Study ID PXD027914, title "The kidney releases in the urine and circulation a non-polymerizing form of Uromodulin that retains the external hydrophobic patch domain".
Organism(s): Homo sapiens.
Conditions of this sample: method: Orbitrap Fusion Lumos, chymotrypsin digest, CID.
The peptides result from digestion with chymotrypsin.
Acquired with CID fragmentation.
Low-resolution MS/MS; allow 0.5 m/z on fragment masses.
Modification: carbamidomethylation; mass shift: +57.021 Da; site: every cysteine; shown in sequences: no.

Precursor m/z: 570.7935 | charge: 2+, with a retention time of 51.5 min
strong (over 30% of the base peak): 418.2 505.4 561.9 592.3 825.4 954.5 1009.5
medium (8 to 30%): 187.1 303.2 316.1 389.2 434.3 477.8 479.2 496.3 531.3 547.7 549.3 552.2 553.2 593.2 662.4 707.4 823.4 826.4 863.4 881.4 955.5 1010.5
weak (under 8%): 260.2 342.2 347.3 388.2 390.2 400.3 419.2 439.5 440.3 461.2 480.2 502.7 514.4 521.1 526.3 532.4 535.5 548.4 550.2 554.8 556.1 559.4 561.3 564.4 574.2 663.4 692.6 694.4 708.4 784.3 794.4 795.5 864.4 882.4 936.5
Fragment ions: y2+ +KL = 260.2, y3+ +S = 347.3, y4+ +S = 434.3, y5+ +D = 549.3, y6+ +L = 662.4, y7+ +Y = 825.4, y8+ +E = 954.5, y8++ = 477.8, b2+ +SV = 187.1, b3+ +E = 316.1, b4+ +Y = 479.2, b5+ +L = 592.3, b6+ +D = 707.4, b7+ +S = 794.4, b8+ +S = 881.4, b9+ +K = 1009.5, b9++ = 505.4, y5-H2O+ = 531.3, y8-H2O+ = 936.5, b4-H2O+ = 461.2, b5-H2O+ = 574.2, b8-H2O+ = 863.4, p-H2O++ = 561.9, b4+ isotope = 480.2, y5-H2O+ isotope = 532.4, y5+ isotope = 550.2, b5+ isotope = 593.2, y6+ isotope = 663.4, b6+ isotope = 708.4, b7+ isotope = 795.5, y7+ isotope = 826.4, b8-H2O+ isotope = 864.4, b8+ isotope = 882.4, y8+ isotope = 955.5, b9+ isotope = 1010.5
Best candidate: SVEYLDSSKL
How sure: confident
Elemental formula: C50H81N11O19
Monoisotopic mass: 1139.5710 Da
Mass error: +1.3 ppm
Matched intensity: 74%
Bonds covered: 8 of 9
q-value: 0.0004
Source protein: Phosphatidylcholine-sterol acyltransferase (LCAT, P04180)
Species: Homo sapiens
Neutral mass: 1139.572 Da
Residues whose order the peaks leave open: S1-V2